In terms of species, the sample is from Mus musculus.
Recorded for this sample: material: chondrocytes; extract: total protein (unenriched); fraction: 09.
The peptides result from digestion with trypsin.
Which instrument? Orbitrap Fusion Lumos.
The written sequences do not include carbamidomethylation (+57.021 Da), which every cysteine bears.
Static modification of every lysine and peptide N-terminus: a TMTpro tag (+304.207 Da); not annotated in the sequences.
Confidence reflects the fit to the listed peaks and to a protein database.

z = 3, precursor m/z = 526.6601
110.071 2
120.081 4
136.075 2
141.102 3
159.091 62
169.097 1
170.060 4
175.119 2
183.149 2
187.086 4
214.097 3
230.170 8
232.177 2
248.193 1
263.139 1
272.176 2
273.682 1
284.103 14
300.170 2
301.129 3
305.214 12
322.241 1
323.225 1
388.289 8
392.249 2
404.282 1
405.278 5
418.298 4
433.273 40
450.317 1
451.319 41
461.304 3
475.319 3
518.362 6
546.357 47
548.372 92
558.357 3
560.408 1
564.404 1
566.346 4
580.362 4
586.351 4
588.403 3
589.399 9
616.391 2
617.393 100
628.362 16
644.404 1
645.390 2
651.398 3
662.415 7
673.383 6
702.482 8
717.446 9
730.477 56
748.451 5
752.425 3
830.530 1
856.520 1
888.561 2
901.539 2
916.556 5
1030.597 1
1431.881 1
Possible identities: {"QLALWNPK": "confident"}
Calculated monoisotopic mass: 1576.9586 Da; Precursor mass error: -0.1 ppm; Cleavages seen: 7 of 7; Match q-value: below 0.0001; From protein: Coronin-1C (Coro1c, Q9WUM4); Taxon: Mus musculus; Stretches of unproven order: none
What each peak is: {"W immonium": 159.091, "internal LW-CO": 272.176, "internal LW": 300.170, "internal WN": 301.129, "whole tag": 305.214, "a_1": 405.278, "b_1": 433.273, "y_1": 451.319, "a_2": 518.362, "b_2": 546.357, "y_2": 548.372, "a_3": 589.399, "b_3": 617.393, "y_3-H2O": 644.404, "y_3-NH3": 645.390, "y_3": 662.415, "a_4": 702.482, "b_4": 730.477, "a_5": 888.561, "b_5": 916.556, "b_6": 1030.597}